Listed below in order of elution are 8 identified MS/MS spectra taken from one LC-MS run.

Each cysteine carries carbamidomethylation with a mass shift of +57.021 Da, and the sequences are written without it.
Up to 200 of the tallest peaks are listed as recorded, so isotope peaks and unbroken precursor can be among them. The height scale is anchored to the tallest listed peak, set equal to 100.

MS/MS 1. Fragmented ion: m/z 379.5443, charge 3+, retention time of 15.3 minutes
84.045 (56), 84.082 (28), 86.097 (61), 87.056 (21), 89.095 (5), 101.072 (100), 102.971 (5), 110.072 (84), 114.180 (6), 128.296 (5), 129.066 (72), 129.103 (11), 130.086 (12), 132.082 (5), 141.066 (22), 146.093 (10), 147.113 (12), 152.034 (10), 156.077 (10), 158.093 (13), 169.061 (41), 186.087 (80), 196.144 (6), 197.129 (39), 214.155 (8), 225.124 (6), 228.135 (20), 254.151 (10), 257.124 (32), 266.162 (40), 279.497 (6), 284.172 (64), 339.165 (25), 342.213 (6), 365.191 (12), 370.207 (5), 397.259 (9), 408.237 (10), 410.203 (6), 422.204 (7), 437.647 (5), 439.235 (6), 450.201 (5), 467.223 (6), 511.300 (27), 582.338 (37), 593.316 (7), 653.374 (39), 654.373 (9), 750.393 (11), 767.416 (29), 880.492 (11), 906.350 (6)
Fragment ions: 147.113 (y(1)), 284.172 (y(2)), 397.259 (y(3)), 511.300 (y(4)), 582.338 (y(5)), 653.374 (y(6)), 767.416 (y(7)), 880.492 (y(8)), 129.066 (b(2)), 257.124 (b(3)), 370.207 (b(4)), 129.103 (y(1)-H2O), 130.086 (y(1)-NH3), 266.162 (y(2)-H2O), 750.393 (y(7)-NH3), 467.223 (b(5)-NH3), 101.072 (a(2)), 342.213 (a(4)), 158.093 (internal-GQ-CO), 186.087 (internal-GQ), 228.135 (internal-LN), 365.191 (internal-NLH), 84.045 (imm Q-NH3), 84.082 (imm K-NH3), 86.097 (imm L/I), 87.056 (imm N), 110.072 (imm H), 654.373 (y(6) 13C)
Proposed peptide: AGQLNAANLHK
Reliability: confident
Other possibilities: none in contention
Chemical formula: C48H81N17O15
Mass error: +1.1 ppm
Bonds covered: 9 of 10
Residues the ladder does not order: A1-G2

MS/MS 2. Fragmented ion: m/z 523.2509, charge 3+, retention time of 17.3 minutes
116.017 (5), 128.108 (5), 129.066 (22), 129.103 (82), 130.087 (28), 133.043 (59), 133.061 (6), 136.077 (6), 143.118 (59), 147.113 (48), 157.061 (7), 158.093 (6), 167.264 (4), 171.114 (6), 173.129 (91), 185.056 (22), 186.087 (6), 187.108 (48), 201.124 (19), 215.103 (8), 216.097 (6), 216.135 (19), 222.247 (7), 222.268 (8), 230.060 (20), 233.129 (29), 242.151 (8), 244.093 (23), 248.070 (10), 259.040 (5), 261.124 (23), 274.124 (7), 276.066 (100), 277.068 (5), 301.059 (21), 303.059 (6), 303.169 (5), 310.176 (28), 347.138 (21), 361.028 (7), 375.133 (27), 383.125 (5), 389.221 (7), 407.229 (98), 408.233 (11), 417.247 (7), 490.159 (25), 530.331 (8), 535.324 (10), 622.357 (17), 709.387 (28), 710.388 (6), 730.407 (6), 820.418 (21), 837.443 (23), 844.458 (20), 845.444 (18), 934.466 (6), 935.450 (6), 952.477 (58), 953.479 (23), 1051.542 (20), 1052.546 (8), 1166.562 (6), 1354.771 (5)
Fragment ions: 147.113 (y(1)), 310.176 (y(2)), 407.229 (y(3)), 535.324 (y(4)), 622.357 (y(5)), 709.387 (y(6)), 837.443 (y(7)), 952.477 (y(8)), 1051.542 (y(9)), 1166.562 (y(10)), 129.066 (b(2)), 242.151 (b(3)), 129.103 (y(1)-H2O), 130.087 (y(1)-NH3), 389.221 (y(3)-H2O), 303.169 (y(5)-NH3 2+), 820.418 (y(7)-NH3), 934.466 (y(8)-H2O), 935.450 (y(8)-NH3), 375.133 (internal-CDV), 490.159 (internal-CDVD), 133.043 (imm C(cam)), 136.077 (imm Y), 408.233 (y(3) 13C), 710.388 (y(6) 13C), 953.479 (y(8) 13C), 1052.546 (y(9) 13C)
Proposed peptide: AGICDVDQSSKPYK
Reliability: confident
Other possibilities: none in contention
Chemical formula: C66H106N18O24S
Mass error: -2.5 ppm
Bonds covered: 12 of 13
Residues the ladder does not order: A1-G2

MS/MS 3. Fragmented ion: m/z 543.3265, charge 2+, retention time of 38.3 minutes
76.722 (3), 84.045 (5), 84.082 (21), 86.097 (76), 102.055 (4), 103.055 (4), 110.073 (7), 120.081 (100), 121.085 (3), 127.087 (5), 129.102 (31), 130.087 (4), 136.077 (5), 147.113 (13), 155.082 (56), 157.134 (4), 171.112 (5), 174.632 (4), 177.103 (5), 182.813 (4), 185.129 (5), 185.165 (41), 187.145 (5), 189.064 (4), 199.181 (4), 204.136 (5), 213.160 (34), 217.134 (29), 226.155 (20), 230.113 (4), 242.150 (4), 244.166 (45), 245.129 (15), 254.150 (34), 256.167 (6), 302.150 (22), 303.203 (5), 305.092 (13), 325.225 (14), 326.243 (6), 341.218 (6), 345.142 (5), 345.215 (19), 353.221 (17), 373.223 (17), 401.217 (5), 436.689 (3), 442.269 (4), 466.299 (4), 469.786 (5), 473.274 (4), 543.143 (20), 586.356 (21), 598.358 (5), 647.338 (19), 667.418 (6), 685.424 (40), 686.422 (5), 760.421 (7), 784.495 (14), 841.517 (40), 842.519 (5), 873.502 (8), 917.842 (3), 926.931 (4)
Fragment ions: 147.113 (y(1)), 244.166 (y(2)), 345.215 (y(3)), 473.274 (y(4)), 586.356 (y(5)), 685.424 (y(6)), 784.495 (y(7)), 841.517 (y(8)), 469.786 (y(9) 2+), 245.129 (b(2)), 302.150 (b(3)), 401.217 (b(4)), 129.102 (y(1)-H2O), 130.087 (y(1)-NH3), 226.155 (y(2)-H2O), 667.418 (y(6)-H2O), 217.134 (a(2)), 373.223 (a(4)), 127.087 (internal-PG-CO), 155.082 (internal-PG), 185.165 (internal-VI-CO), 213.160 (internal-VI), 230.113 (internal-QT), 242.150 (internal-IQ), 254.150 (internal-PGV), 256.167 (internal-GVV), 341.218 (internal-VIQ), 353.221 (internal-PGVV), 442.269 (internal-VIQT), 84.045 (imm Q-NH3), 84.082 (imm K-NH3), 86.097 (imm L/I), 120.081 (imm F), 121.085 (imm F 13C), 686.422 (y(6) 13C), 842.519 (y(8) 13C)
Proposed peptide: FPGVVIQTPK
Reliability: probable
Other possibilities: none in contention
Chemical formula: C52H84N12O13
Mass error: +9.5 ppm
Bonds covered: 9 of 9
Residues the ladder does not order: none

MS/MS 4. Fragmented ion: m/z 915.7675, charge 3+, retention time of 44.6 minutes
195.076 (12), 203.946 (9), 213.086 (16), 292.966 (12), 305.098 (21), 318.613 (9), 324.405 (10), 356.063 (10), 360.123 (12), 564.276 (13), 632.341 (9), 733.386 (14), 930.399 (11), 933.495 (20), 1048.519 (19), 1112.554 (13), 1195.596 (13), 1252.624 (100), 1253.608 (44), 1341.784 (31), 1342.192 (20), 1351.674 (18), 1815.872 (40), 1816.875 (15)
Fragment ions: 632.341 (y(5)), 733.386 (y(6)), 933.495 (y(8)), 1048.519 (y(9)), 1195.596 (y(10)), 1252.624 (y(11)), 1351.674 (y(12)), 1815.872 (y(16)), 1112.554 (y(20) 2+), 930.399 (b(9)), 213.086 (b(2)-H2O), 360.123 (b(3)-H2O), 564.276 (internal-PETHV), 1816.875 (y(16) 13C)
Proposed peptide: [+42.0106]-STM[+15.9949]GSATVHPETHVGFDSITSQIER
Reliability: probable
Other possibilities: none in contention
Chemical formula: C115H181N33O43S
Mass error: +3.5 ppm
Bonds covered: 9 of 24
Residues the ladder does not order: S1-S5, A6-H9, P10-H13, S18-I19, S21-R25

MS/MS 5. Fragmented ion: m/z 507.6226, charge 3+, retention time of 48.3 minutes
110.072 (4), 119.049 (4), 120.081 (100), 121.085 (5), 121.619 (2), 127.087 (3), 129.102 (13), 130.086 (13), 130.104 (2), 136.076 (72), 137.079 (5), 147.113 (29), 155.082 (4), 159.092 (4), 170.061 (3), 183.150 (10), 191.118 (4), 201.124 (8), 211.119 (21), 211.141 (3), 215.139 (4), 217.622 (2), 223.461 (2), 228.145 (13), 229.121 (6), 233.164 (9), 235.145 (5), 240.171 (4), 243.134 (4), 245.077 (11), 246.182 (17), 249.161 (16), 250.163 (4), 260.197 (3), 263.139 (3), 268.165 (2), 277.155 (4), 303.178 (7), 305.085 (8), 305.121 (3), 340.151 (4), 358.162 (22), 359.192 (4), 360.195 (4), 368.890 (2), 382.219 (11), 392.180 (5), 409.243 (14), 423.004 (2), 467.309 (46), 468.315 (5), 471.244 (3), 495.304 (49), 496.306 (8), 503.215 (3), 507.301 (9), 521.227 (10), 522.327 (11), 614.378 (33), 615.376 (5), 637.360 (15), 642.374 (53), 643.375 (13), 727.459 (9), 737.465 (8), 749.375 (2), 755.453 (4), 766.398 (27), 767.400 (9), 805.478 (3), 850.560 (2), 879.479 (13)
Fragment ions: 147.113 (y(1)), 246.182 (y(2)), 409.243 (y(3)), 522.327 (y(4)), 637.360 (y(5)), 766.398 (y(6)), 879.479 (y(7)), 228.145 (b(2)), 382.219 (b(4)), 495.304 (b(5)), 642.374 (b(6)), 755.453 (b(7)), 129.102 (y(1)-H2O), 130.086 (y(1)-NH3), 749.375 (y(6)-NH3), 211.119 (b(2)-NH3), 467.309 (a(5)), 614.378 (a(6)), 727.459 (a(7)), 127.087 (internal-PG-CO), 155.082 (internal-PG), 215.139 (internal-LE-CO), 235.145 (internal-YV-CO), 243.134 (internal-LE), 245.077 (internal-ED), 249.161 (internal-LY-CO), 263.139 (internal-YV), 268.165 (internal-PGI), 277.155 (internal-LY), 340.151 (internal-LED-H2O), 358.162 (internal-LED), 392.180 (internal-DLY), 471.244 (internal-LEDL), 521.227 (internal-EDLY), 120.081 (imm F), 136.076 (imm Y), 121.085 (imm F 13C), 130.104 (y(1)-H2O 13C), 137.079 (imm Y 13C), 250.163 (internal-LY-CO 13C), 468.315 (a(5) 13C), 496.306 (b(5) 13C), 615.376 (a(6) 13C), 643.375 (b(6) 13C), 767.400 (y(6) 13C)
Proposed peptide: ARPGIFLEDLYVK
Reliability: confident
Other possibilities: none in contention
Chemical formula: C72H113N17O19
Mass error: +4.0 ppm
Bonds covered: 10 of 12
Residues the ladder does not order: A1-R2, P3-G4

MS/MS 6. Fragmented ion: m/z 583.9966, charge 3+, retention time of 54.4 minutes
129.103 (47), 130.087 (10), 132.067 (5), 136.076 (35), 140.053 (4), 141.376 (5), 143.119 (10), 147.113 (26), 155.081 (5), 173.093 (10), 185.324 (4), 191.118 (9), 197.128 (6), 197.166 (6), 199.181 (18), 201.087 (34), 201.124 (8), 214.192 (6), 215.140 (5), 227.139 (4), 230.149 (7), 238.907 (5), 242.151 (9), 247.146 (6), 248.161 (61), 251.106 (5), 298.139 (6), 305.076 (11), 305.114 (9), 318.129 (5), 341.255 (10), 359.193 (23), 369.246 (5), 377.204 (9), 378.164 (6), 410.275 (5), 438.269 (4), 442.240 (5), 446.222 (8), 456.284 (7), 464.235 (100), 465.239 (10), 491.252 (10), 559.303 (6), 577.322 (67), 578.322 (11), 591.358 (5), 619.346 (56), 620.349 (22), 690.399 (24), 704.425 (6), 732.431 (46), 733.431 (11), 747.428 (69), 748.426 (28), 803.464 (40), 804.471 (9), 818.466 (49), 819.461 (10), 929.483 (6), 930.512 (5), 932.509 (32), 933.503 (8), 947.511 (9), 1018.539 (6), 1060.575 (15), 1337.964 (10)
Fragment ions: 147.113 (y(1)), 248.161 (y(2)), 377.204 (y(3)), 464.235 (y(4)), 577.322 (y(5)), 690.399 (y(6)), 747.428 (y(7)), 818.466 (y(8)), 947.511 (y(9)), 1018.539 (y(10)), 341.255 (b(3)), 456.284 (b(4)), 619.346 (b(5)), 732.431 (b(6)), 803.464 (b(7)), 932.509 (b(8)), 1060.575 (b(10)), 129.103 (y(1)-H2O), 130.087 (y(1)-NH3), 230.149 (y(2)-H2O), 359.193 (y(3)-H2O), 446.222 (y(4)-H2O), 559.303 (y(5)-H2O), 929.483 (y(9)-H2O), 438.269 (b(4)-H2O), 214.192 (a(2)), 173.093 (internal-AE-CO), 201.087 (internal-AE), 201.124 (internal-IS), 242.151 (internal-AGL), 318.129 (internal-SET), 378.164 (internal-VDY), 491.252 (internal-IVDY), 136.076 (imm Y), 465.239 (y(4) 13C), 578.322 (y(5) 13C), 620.349 (b(5) 13C), 733.431 (b(6) 13C), 748.426 (y(7) 13C), 804.471 (b(7) 13C)
Proposed peptide: KIVDYLAEAGLISETK
Reliability: confident
Other possibilities: none in contention
Chemical formula: C79H132N18O26
Mass error: +6.8 ppm
Bonds covered: 13 of 15
Residues the ladder does not order: K1-V3

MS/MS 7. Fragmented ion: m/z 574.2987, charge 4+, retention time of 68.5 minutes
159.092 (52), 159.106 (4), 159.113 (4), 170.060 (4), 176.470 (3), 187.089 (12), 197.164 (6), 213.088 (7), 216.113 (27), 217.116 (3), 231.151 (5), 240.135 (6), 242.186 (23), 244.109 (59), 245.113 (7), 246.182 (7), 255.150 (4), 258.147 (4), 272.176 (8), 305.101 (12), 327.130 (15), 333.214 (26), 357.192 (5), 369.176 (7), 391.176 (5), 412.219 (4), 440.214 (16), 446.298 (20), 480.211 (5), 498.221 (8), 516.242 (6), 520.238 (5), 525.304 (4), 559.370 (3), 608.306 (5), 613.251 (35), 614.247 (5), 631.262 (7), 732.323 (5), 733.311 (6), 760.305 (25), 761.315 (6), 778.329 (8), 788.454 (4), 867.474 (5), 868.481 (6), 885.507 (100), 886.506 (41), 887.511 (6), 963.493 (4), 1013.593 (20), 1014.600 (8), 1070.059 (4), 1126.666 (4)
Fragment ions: 246.182 (y(2)), 333.214 (y(3)), 446.298 (y(4)), 788.454 (y(7)), 885.507 (y(8)), 1013.593 (y(9)), 631.262 (b(5)), 778.329 (b(6)), 868.481 (y(8)-NH3), 369.176 (b(3)-H2O), 498.221 (b(4)-H2O), 613.251 (b(5)-H2O), 213.088 (internal-PD), 216.113 (internal-GW-CO), 240.135 (internal-EK-H2O), 242.186 (internal-LK), 244.109 (internal-GW), 258.147 (internal-EK), 327.130 (internal-PDN), 357.192 (internal-GWL), 391.176 (internal-FGW), 440.214 (internal-PDNL), 520.238 (internal-KEDF), 159.092 (imm W), 217.116 (internal-GW-CO 13C), 245.113 (internal-GW 13C), 886.506 (y(8) 13C), 887.511 (y(8) 13C2), 1014.600 (y(9) 13C)
Proposed peptide: EEKEDFFGWLKPDNLLSVK
Reliability: confident
Other possibilities: none in contention
Chemical formula: C107H160N24O32
Mass error: +1.2 ppm
Bonds covered: 8 of 18
Residues the ladder does not order: E1-D5, F7-L10, D13-L15, V18-K19

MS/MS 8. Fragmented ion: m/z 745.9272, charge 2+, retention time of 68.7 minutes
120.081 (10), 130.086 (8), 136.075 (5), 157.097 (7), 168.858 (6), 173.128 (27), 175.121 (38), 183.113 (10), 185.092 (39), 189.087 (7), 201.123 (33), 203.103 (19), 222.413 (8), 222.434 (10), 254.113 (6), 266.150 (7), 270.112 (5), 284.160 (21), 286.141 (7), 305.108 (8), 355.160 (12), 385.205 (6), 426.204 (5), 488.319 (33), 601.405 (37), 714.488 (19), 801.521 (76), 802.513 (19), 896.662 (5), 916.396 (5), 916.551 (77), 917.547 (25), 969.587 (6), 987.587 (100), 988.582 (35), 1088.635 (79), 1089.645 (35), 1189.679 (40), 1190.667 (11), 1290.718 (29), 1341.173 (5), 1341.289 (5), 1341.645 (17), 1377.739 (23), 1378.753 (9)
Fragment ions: 175.121 (y(1)), 488.319 (y(4)), 601.405 (y(5)), 714.488 (y(6)), 801.521 (y(7)), 916.551 (y(8)), 987.587 (y(9)), 1088.635 (y(10)), 1189.679 (y(11)), 1290.718 (y(12)), 1377.739 (y(13)), 201.123 (b(2)), 969.587 (y(9)-H2O), 183.113 (b(2)-H2O), 284.160 (b(3)-H2O), 385.205 (b(4)-H2O), 173.128 (a(2)), 185.092 (internal-TT-H2O), 189.087 (internal-ST), 203.103 (internal-TT), 917.547 (y(8) 13C), 988.582 (y(9) 13C), 1089.645 (y(10) 13C), 1378.753 (y(13) 13C)
Proposed peptide: ISTTTADSLLSLIR
Reliability: confident
Other possibilities: none in contention
Chemical formula: C64H115N17O23
Mass error: +3.1 ppm
Bonds covered: 11 of 13
Residues the ladder does not order: S11-I13

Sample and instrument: Sample origin: Sordaria macrospora. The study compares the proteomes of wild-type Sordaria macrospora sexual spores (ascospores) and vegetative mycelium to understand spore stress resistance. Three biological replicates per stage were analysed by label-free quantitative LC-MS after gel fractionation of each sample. Mycelium (liquid SWG, 4 days) or ascospores (solid SWG, 9-12 days) ground in liquid nitrogen, lysed; 12% SDS-PAGE lanes cut into 6 slices, in-gel digestion, C18 STAGE tips; nanoLC C18 on Q Exactive HF, data-dependent top-10 HCD. Sample conditions: genotype: wild type; medium: SWG medium. The digestion used trypsin. MS/MS on Q Exactive HF, fragmentation by HCD.